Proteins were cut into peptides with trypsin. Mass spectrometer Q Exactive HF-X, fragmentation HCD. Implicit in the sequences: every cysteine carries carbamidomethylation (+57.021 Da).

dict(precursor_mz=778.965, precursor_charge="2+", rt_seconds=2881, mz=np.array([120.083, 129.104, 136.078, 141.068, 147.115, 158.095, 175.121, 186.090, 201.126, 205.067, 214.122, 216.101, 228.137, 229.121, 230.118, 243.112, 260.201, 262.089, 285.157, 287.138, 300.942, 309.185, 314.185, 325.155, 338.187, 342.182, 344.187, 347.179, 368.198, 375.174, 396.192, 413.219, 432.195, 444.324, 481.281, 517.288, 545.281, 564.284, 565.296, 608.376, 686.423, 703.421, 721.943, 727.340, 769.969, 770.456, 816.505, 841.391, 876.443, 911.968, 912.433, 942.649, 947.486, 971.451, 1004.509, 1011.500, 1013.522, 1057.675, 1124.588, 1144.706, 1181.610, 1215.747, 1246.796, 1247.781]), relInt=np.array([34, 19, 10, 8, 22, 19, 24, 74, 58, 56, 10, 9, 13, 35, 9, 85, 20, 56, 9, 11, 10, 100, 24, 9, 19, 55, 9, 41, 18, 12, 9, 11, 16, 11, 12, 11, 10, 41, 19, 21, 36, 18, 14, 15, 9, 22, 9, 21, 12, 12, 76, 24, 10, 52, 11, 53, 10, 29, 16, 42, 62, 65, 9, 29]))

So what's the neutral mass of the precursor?
In daltons, 1555.915, from (m/z − 1.00728) × 2.

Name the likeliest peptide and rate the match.
NAGVASN[+0.9840]GKLTVALLK
Posterior probability: 99%

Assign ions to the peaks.
b3 (243.112), b2 (186.090), y12 (1215.747), b4 (342.182), y11 (1144.706), y14(2+) (686.423), y10 (1057.675), a4 (314.185), y9 (942.649), y1 (147.115), prec-NH3(2+) (770.456), y12(2+) (608.376), y2 (260.201), y1-H2O (129.104), a2 (158.095), y15(2+) (721.943), AGV internal (228.137), b5 (413.219), y4 (444.324), b5-NH3 (396.192), b4-NH3 (325.155)

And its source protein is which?
Peptidoglycan binding-like domain-containing protein (BN424_mp0034, A0A1Z5AWZ8, Carnobacterium maltaromaticum), residues 48 to 63.

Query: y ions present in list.
y1, y2, y4, y9, y10, y11, y12, y14 and y15.